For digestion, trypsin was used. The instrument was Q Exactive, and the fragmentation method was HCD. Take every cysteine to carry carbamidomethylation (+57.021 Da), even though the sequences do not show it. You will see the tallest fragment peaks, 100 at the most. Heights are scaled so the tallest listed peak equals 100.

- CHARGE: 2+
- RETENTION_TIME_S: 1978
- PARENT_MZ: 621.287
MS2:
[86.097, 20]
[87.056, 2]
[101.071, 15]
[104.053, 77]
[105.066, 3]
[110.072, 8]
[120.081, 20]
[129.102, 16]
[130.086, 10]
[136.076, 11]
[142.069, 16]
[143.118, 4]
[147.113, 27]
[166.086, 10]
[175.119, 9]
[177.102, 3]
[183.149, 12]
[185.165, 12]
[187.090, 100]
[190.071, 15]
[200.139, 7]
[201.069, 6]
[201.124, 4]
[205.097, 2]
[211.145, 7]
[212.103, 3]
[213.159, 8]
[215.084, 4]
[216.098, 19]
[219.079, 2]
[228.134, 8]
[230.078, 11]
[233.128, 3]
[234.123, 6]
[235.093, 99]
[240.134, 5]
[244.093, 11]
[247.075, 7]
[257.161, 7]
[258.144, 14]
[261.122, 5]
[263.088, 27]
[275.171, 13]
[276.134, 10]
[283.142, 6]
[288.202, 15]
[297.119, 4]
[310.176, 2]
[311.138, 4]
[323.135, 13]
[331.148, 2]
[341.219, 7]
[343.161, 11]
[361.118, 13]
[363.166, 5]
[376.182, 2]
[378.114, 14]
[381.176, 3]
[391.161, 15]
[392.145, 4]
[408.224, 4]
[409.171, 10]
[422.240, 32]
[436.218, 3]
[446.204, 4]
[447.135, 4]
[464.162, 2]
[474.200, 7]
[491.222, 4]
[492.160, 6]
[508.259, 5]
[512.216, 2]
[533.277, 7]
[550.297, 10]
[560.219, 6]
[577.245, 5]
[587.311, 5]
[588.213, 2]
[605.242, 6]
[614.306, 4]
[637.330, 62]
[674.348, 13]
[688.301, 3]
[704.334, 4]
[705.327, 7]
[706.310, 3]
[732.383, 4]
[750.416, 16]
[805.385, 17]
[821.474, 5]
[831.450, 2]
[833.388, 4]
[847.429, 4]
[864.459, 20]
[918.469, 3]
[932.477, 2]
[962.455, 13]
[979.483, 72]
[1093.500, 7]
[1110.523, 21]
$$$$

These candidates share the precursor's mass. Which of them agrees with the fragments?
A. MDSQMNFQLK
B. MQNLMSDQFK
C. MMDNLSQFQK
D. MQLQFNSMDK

Answer: C

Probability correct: 0.99
Fragment matches: 86.097 imm L/I | 87.056 imm N | 101.071 imm Q | 104.053 imm M | 120.081 imm F | 129.102 y1-H2O+ | 130.086 y1-NH3+ | 147.113 y1+ | 200.139 internal NL-CO | 201.124 internal LS | 216.098 internal SQ | 219.079 internal MD-CO | 228.134 internal NL | 230.078 internal DN | 235.093 a2+ | 247.075 internal MD | 257.161 y2-H2O+ | 258.144 y2-NH3+ | 263.088 b2+ | 275.171 y2+ | 276.134 internal QF | 343.161 internal DNL | 361.118 internal MDN | 363.166 internal SQF | 378.114 b3+ | 422.240 y3+ | 464.162 a4+ | 474.200 internal MDNL | 491.222 internal SQFQ | 492.160 b4+ | 533.277 y4-NH3+ | 550.297 y4+ | 577.245 a5+ | 588.213 b5-NH3+ | 605.242 b5+ | 637.330 y5+ | 750.416 y6+ | 847.429 y7-NH3+ | 864.459 y7+ | 962.455 y8-NH3+ | 979.483 y8+ | 1093.500 y9-NH3+ | 1110.523 y9+